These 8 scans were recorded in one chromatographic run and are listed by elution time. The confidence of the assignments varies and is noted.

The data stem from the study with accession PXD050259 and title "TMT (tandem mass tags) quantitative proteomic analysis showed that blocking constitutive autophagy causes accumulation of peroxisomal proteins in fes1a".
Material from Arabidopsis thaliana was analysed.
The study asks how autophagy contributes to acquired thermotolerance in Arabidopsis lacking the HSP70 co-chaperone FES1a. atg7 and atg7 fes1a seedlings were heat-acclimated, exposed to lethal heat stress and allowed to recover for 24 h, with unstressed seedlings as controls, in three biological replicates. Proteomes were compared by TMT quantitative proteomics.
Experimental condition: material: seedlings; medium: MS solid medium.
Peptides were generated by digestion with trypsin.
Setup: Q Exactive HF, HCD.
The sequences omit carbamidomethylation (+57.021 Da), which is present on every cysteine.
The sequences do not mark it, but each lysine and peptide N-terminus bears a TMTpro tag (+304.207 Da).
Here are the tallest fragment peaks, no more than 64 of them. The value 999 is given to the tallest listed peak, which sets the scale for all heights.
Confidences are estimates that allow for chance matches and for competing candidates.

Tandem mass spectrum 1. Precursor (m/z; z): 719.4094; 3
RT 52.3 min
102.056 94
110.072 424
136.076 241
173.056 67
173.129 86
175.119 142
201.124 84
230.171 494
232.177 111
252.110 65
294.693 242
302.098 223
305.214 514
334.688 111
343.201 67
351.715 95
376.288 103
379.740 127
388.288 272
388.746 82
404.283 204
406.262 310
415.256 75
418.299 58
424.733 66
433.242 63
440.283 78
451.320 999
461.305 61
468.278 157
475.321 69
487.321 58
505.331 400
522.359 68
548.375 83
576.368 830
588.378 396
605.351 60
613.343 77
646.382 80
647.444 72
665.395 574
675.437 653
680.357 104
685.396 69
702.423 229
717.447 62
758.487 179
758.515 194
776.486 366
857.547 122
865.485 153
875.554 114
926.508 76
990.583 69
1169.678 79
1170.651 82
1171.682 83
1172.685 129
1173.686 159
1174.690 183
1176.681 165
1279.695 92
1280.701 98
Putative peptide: TVAVTVN[Deamidated]GEIYNHK picked at isotope +2
Conf.: probable
Competing matches: none close
Order taken from the database: G8-I10
What each peak is:
451.320,y1 +K
588.378,y2 +H
294.693,y2++
702.423,y3 +N
351.715,y3++
865.485,y4 +Y
433.242,y4++
406.262,b1 +T
505.331,b2 +V
576.368,b3 +A
675.437,b4 +V
776.486,b5 +T
875.554,b6 +V
990.583,b7 +N[Deamidated]
685.396,y3-NH3
343.201,y3-NH3++
424.733,y4-NH3++
487.321,b2-H2O
857.547,b6-H2O
548.375,a3
647.444,a4
173.056,N[Deamidated]G internal
173.129,VT-CO internal
201.124,VT internal
252.110,NH internal
302.098,N[Deamidated]GE internal
102.056,Imm-E
110.072,Imm-H
136.076,Imm-Y
305.214,tag ion

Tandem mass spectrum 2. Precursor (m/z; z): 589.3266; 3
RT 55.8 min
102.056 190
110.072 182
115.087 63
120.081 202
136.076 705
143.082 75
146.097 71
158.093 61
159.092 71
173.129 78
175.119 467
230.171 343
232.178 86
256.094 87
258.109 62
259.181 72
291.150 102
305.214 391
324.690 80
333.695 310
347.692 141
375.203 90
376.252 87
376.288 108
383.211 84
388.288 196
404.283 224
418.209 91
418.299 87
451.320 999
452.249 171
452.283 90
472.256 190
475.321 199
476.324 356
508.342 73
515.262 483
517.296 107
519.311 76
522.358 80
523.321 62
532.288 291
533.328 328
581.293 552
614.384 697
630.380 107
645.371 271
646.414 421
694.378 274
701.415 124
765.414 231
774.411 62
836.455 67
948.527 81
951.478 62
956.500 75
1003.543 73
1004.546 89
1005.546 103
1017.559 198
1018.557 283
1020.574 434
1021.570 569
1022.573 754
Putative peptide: M[Oxidation]EIAADSLYK picked at isotope +1
Conf.: confident
Competing matches: none close
Order taken from the database: S7-L8
What each peak is:
451.320,y1 +K
614.384,y2 +Y
452.249,b1 +M[Oxidation]
581.293,b2 +E
694.378,b3 +I
765.414,b4 +A
836.455,b5 +A
951.478,b6 +D
517.296,b2-CH4SO
630.380,b3-CH4SO
701.415,b4-CH4SO
258.109,AAD internal
102.056,Imm-E
136.076,Imm-Y
305.214,tag ion

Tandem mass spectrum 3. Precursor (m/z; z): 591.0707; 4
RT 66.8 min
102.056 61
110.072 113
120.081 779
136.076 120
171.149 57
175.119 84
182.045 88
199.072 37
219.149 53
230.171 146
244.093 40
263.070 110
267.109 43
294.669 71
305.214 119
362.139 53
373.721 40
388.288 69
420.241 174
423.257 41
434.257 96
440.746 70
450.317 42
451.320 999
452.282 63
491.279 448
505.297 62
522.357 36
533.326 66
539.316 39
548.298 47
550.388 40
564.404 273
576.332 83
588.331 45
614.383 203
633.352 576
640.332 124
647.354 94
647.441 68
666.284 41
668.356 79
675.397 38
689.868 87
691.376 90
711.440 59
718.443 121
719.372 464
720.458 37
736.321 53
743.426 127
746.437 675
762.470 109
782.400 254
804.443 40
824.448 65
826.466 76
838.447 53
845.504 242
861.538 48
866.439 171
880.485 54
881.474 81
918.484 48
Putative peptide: DAPM[Oxidation]FVVGVNEHEYK picked at isotope +2
Conf.: probable
Competing matches: none close
Order taken from the database: M4-V6, G8-E11
What each peak is:
451.320,y1 +K
614.383,y2 +Y
743.426,y3 +E
880.485,y4 +H
440.746,y4++
640.332,y8++
689.868,y9++ +V
420.241,b1 +D
491.279,b2 +A
588.331,b3 +P
102.056,Imm-E
110.072,Imm-H
120.081,Imm-F
136.076,Imm-Y
305.214,tag ion

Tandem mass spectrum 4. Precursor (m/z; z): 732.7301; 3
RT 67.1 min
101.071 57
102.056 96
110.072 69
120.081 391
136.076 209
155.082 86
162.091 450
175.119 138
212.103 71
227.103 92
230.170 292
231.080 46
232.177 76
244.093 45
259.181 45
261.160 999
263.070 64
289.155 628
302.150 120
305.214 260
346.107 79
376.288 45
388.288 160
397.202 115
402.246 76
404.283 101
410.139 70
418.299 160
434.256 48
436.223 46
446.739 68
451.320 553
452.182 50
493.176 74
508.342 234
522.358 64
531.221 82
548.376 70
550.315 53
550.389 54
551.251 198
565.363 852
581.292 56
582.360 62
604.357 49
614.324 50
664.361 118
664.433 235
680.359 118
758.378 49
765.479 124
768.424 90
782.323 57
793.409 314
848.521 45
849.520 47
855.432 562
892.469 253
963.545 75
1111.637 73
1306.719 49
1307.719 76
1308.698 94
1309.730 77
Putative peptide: EM[Oxidation]VILGTQYAGEMK picked at isotope +2
Conf.: likely
Competing matches: none close
What each peak is:
451.320,y1 +K
582.360,y2 +M
768.424,y4 +GE
434.256,b1 +E
581.292,b2 +M[Oxidation]
680.359,b3 +V
963.545,b6 +ILG
101.071,Imm-Q
102.056,Imm-E
136.076,Imm-Y
305.214,tag ion

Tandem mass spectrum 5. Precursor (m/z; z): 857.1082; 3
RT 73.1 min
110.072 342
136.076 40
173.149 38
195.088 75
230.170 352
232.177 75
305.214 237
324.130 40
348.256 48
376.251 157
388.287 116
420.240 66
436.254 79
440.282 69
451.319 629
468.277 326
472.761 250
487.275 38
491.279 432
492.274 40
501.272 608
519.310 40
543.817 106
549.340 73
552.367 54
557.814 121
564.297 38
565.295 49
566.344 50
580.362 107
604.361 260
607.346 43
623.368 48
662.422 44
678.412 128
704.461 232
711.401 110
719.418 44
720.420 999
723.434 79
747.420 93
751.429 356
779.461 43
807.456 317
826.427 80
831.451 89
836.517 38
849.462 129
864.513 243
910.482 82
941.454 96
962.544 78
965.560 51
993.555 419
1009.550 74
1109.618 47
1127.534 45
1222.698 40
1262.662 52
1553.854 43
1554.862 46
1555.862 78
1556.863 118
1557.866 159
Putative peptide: YPIEHGIVNNWDDMEK picked at isotope +1
Conf.: probable
Competing matches: none close
Order taken from the database: P2-I3
What each peak is:
451.319,y1 +K
580.362,y2 +E
711.401,y3 +M
826.427,y4 +D
941.454,y5 +D
1127.534,y6 +W
468.277,b1 +Y
678.412,b3 +PI
807.456,b4 +E
472.761,b5++ +H
501.272,b6++ +G
557.814,b7++ +I
607.346,b8++ +V
440.282,a1
779.461,a4
324.130,EHG internal
110.072,Imm-H
136.076,Imm-Y
305.214,tag ion

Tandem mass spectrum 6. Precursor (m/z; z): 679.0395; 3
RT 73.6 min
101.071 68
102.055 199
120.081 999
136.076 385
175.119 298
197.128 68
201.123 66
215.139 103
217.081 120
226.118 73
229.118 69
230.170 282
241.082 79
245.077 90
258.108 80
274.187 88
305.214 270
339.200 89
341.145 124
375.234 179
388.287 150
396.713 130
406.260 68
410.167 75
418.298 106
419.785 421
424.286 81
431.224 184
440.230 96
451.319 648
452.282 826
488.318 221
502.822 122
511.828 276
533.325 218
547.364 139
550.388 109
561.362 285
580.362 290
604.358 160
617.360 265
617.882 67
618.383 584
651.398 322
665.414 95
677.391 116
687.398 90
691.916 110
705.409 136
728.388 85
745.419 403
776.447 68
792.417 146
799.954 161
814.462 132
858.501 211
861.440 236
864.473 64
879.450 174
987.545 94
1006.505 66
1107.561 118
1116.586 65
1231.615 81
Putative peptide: FPQDSVELYAEK picked at isotope +1
Conf.: confident
Competing matches: none close
Order taken from the database: P2-Q3, V6-E7
What each peak is:
451.319,y1 +K
580.362,y2 +E
651.398,y3 +A
814.462,y4 +Y
452.282,b1 +F
677.391,b3 +PQ
792.417,b4 +D
879.450,b5 +S
1107.561,b7 +VE
861.440,b5-H2O
424.286,a1
341.145,PQD internal
101.071,Imm-Q
102.055,Imm-E
120.081,Imm-F
136.076,Imm-Y
305.214,tag ion

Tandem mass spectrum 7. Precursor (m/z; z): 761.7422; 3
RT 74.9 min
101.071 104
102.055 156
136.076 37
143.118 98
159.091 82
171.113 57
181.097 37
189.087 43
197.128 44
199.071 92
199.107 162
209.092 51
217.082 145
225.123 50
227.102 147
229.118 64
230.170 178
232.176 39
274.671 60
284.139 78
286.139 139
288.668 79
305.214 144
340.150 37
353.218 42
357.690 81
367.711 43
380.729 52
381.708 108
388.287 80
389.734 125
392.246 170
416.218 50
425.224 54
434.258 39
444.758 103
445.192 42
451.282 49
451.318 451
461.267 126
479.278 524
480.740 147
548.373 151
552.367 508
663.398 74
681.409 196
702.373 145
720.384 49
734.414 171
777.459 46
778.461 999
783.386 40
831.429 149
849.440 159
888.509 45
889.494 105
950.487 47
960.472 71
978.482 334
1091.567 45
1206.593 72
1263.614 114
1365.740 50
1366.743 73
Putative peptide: SSPWSELDGLQPETK picked at isotope +1
Conf.: confident
Competing matches: none close
Order taken from the database: P3-S5, L10-Q11
What each peak is:
451.318,y1 +K
552.367,y2 +T
681.409,y3 +E
778.461,y4 +P
389.734,y4++
392.246,b1 +S
479.278,b2 +S
849.440,b5 +PWS
978.482,b6 +E
1091.567,b7 +L
1206.593,b8 +D
1263.614,b9 +G
663.398,y3-H2O
380.729,y4-H2O++
888.509,y5-H2O
889.494,y5-NH3
444.758,y5-H2O++
461.267,b2-H2O
831.429,b5-H2O
960.472,b6-H2O
451.282,a2
950.487,a6
143.118,GL-CO internal
171.113,GL internal
189.087,SE-CO internal
199.071,SE-H2O internal
199.107,PE-CO internal
209.092,PE-H2O internal
217.082,SE internal
227.102,PE internal
229.118,LD internal
284.139,PW internal
286.139,LDG internal
445.192,SELD internal
101.071,Imm-Q
102.055,Imm-E
159.091,Imm-W
305.214,tag ion

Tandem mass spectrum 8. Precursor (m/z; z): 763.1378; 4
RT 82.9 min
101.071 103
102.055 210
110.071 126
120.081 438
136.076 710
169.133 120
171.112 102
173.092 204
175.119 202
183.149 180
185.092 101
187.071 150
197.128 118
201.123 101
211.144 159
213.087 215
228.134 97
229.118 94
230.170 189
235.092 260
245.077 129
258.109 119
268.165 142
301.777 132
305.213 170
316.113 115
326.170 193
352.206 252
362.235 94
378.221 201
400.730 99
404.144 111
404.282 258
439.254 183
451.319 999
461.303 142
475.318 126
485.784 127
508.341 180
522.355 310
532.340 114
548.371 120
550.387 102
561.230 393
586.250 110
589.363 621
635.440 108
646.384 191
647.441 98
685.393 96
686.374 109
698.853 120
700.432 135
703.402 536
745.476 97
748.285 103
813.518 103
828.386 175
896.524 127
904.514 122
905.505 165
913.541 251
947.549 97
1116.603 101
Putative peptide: VAGNGPLGEAEDLLYPGGSFDPLGLATD
Conf.: probable
Competing matches: none close
Precursor error: -1.0 ppm; Order taken from the database: P6-L7, G8-D21, P22-A26, T27-D28
What each peak is:
235.092,y2 +TD
686.374,y7
404.282,b1 +V
475.318,b2 +A
532.340,b3 +G
646.384,b4 +N
703.402,b5 +G
913.541,b7 +PL
685.393,b5-H2O
896.524,b7-NH3
258.109,GEA internal
268.165,GPL internal
316.113,AED internal
326.170,DPL internal
561.230,PGGSFD internal
102.055,Imm-E
120.081,Imm-F
136.076,Imm-Y
305.213,tag ion